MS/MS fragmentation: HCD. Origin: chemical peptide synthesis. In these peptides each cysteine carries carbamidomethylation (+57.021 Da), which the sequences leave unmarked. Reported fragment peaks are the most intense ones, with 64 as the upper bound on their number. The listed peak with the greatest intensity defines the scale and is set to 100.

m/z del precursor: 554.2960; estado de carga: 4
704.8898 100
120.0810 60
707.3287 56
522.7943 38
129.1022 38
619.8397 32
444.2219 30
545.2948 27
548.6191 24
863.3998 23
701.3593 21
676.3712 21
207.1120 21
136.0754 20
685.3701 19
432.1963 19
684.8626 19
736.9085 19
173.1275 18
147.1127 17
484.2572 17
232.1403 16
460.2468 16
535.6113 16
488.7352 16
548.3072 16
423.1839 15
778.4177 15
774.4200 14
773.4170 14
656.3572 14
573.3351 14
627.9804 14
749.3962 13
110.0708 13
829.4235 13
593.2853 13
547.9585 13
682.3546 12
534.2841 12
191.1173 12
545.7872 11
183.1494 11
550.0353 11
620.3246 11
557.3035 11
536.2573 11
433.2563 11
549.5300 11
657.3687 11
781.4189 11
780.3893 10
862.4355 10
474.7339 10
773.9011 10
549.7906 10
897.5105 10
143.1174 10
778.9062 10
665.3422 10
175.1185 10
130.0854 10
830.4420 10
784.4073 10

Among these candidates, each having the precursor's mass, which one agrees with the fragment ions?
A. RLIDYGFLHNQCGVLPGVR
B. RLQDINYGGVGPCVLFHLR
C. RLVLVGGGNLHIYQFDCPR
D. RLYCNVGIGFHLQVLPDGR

Option D. Count the b and y ions that match: 1 for A, 3 for B, 2 for C and 12 for D.

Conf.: 99%
Labelled peaks: 704.8898: y(13)++; 120.0810: imm F; 707.3287: b(5); 619.8397: y(11)++; 444.2219: y(4); 676.3712: y(12)++; 136.0754: imm Y; 232.1403: y(2); 110.0708: imm H; 829.4235: b(14)++; 593.2853: b(4); 550.0353: precursor-NH3++++; 557.3035: y(5); 433.2563: b(3); 549.7906: precursor-H2O++++; 897.5105: y(8); 175.1185: y(1)